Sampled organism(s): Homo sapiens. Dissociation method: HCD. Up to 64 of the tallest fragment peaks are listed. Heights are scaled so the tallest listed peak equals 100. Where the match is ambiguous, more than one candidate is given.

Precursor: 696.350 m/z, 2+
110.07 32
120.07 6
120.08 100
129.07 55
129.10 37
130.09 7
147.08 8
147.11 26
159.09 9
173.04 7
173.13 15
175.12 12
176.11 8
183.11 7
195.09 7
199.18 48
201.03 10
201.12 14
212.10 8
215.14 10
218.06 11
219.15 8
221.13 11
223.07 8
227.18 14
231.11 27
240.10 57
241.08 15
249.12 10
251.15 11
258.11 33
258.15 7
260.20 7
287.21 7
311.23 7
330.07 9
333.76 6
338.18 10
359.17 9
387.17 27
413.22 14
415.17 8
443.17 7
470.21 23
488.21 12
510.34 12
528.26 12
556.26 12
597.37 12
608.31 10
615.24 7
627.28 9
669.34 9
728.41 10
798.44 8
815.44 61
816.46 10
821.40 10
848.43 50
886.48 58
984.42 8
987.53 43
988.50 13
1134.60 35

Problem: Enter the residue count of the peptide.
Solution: The peptide is 12 residues long.

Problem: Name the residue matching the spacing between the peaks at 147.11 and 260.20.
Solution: The two peaks differ by 113.09; this matches leucine or isoleucine (L/I), residue mass 113.08.

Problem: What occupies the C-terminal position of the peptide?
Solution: It is lysine (K).

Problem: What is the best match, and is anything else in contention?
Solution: EQFTASMSHLLK
Confidence in the match: 99%

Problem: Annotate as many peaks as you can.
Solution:
H immonium	110.07
F immonium	120.08
y1-H2O	129.10
y1-NH3	130.09
y1	147.11
internal LL-CO	199.18
internal FT-CO	221.13
internal LL	227.18
internal FT-H2O	231.11
b2-H2O	240.10
b2-NH3	241.08
internal FT	249.12
internal HL	251.15
b2	258.11
y2	260.20
internal SHL	338.18
b3-H2O	387.17
internal SMSH	443.17
b4-H2O	488.21
y4	510.34
y5	597.37
y6	728.41
y7	815.44
y8	886.48
y9	987.53
y10	1134.60

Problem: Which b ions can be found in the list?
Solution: b2.

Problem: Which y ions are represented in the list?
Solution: y1, y2, y4, y5, y6, y7, y8, y9 and y10.